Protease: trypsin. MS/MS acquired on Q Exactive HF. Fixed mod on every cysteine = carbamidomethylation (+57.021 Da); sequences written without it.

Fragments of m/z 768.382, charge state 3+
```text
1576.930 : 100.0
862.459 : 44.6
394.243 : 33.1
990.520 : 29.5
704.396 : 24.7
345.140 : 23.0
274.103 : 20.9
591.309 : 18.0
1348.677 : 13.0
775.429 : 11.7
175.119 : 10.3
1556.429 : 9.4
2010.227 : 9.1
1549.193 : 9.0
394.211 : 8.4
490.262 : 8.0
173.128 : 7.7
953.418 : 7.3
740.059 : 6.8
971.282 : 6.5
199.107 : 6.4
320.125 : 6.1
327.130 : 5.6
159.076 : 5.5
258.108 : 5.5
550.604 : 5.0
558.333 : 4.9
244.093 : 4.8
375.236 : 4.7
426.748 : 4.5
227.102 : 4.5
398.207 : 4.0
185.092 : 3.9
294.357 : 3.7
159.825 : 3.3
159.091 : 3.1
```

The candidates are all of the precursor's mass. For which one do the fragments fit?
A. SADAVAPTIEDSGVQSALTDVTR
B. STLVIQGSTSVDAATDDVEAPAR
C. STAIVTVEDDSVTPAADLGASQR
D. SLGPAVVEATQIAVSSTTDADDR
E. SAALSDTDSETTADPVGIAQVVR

Option A: SADAVAPTIEDSGVQSALTDVTR. Matched fragment ions of the b and y series: 12 for A, 1 for B, 1 for C, 1 for D and 2 for E.

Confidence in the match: 99%
Peak identities: 159.076 is b2 | 175.119 is y1 | 199.107 is PT internal | 258.108 is ADA internal | 274.103 is b3 | 327.130 is b4-H2O | 345.140 is b4 | 375.236 is y3 | 490.262 is y4 | 591.309 is y5 | 704.396 is y6 | 775.429 is y7 | 862.459 is y8 | 990.520 is y9 | 1348.677 is y13